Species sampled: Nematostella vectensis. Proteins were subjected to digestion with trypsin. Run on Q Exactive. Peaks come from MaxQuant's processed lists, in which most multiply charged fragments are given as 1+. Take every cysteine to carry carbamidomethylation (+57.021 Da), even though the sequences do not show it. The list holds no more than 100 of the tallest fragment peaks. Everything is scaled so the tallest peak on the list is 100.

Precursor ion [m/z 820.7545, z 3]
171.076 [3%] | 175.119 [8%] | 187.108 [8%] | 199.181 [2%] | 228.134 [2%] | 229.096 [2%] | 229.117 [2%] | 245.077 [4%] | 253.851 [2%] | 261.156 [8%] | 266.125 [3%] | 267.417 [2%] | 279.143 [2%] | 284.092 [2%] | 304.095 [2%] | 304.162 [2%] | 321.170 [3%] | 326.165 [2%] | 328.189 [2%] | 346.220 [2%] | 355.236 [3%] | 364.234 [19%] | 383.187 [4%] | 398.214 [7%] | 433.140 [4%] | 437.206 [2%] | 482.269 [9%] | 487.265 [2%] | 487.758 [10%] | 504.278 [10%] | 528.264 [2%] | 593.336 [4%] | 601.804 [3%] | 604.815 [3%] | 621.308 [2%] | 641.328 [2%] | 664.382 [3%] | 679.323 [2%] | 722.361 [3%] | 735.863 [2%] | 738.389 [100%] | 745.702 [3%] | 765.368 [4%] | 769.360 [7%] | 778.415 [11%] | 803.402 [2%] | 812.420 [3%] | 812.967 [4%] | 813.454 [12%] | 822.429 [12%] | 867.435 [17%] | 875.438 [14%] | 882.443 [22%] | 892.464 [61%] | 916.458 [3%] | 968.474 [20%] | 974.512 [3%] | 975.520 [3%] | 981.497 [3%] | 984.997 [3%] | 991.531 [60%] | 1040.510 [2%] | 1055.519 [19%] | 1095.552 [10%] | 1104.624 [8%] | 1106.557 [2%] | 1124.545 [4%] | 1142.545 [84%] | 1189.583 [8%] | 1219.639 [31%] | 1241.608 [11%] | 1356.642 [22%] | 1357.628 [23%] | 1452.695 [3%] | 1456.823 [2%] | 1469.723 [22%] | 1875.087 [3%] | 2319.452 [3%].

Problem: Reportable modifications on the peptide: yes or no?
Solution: No modifications to list.

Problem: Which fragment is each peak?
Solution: y1 175.119, y2 304.162, y4 504.278, y5 641.328, y5++ 321.170, y6 738.389, y7 867.435, y8 968.474, y9 1055.519, y9++ 528.264, y10 1142.545, y11 1241.608, y11++ 621.308, y12 1356.642, y13 1469.723, y18++ 984.997, b3 364.234, b5 593.336, b6 664.382, b7 778.415, b8 892.464, b9 991.531, b10 1104.624, b11 1219.639, y10-H2O 1124.545, y13-NH3 1452.695, y19-NH3++ 1040.510, b3-H2O 346.220, b8-NH3 875.438, b9-NH3 974.512, b9-H2O++ 487.265, b9-NH3++ 487.758, b11-NH3++ 601.804, a2 199.181, internal VS 187.108, internal ID 229.117, internal HQ 266.125, internal VID 328.189

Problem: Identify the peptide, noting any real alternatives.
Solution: {"ILHQTANNVIDVSSTEPHSLER": "99%"}